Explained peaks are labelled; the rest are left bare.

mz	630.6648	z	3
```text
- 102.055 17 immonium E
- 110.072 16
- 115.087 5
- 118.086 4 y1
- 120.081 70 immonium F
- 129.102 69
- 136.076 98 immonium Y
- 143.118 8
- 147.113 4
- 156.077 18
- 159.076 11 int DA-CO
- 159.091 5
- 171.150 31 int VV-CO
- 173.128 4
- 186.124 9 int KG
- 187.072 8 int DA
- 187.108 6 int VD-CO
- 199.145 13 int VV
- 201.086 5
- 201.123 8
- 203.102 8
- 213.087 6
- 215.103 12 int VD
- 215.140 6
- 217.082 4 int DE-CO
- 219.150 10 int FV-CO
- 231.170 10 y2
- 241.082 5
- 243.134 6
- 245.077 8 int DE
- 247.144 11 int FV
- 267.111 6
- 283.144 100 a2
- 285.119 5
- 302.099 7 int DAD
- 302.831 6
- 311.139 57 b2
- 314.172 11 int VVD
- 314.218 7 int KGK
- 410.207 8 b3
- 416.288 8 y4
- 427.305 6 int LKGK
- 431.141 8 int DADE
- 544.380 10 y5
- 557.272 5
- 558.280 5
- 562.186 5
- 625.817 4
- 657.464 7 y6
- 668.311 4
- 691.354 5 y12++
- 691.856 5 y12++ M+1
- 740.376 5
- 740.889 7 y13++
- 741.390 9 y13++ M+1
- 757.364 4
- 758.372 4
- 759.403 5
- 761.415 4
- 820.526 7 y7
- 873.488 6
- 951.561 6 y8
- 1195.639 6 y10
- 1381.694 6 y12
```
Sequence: YFVVDADEMYLKGKLV
Match confidence: 99%
Chemical formula: C89H136N18O25S
Explained intensity: 71%
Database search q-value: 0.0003
Measured neutral mass: 1888.973 Da
Order not shown by the fragments: Y1-F2, D5-A6, D7-E8, G13-K14

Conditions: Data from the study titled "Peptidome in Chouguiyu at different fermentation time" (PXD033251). Organism: Siniperca chuatsi. The sample: material: fermented fish (Chouguiyu); treatment: spontaneous fermentation; time: 8 days fermentation; extract: peptide extract (0.01 M HCl, ethanol deproteinised). Prep note: protease digestion skipped. Fragmentation by HCD; spectra measured on Q Exactive HF.